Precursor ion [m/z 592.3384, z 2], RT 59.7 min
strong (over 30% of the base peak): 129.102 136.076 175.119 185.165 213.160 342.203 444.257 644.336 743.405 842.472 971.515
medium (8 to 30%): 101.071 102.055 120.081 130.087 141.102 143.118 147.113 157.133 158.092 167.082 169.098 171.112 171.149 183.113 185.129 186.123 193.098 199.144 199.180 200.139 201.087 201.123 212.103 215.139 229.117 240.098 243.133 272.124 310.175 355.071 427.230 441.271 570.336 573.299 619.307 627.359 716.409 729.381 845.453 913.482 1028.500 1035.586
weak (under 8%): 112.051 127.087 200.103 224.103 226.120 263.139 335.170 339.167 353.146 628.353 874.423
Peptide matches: {"VLEVVAEPTAR": "confident, 99%"}
Mods: none
Monoisotopic mass: 1182.6608 Da
Matched intensity: 61%
Cleavages seen: 7 of 10
Protein: NAD(P)-binding domain-containing protein (D9Q98_010055, A0A9D4TN01)
Position in protein: 305-315
Taxon: Chlorella vulgaris
Precursor neutral mass: 1182.662 Da
Marked peaks: 185.165 [a2]; 743.405 [y7]; 213.160 [b2]; 644.336 [y6]; 342.203 [b3]; 444.257 [y4]; 971.515 [y9]; 842.472 [y8]; 175.119 [y1]; 243.133 [int. LE]; 201.123 [int. EV-CO]; 573.299 [y5]; 102.055 [imm E]; 215.139 [int. LE-CO]; 171.149 [int. VV-CO]; 199.144 [int. VV]; 441.271 [b4]; 229.117 [int. EV]; 427.230 [y4-NH3]; 171.112 [int. VA]; 143.118 [int. VA-CO]; 158.092 [y1-NH3]; 201.087 [int. AE]

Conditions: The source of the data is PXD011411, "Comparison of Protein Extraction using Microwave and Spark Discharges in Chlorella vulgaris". Sample source (organism): Chlorella vulgaris. Conditions of this sample: material: whole cells; treatment: spark discharge; extract: pellet; time: directly processed. Proteins were subjected to digestion with trypsin. The fragmentation method was HCD, and the measurements were made on Q Exactive.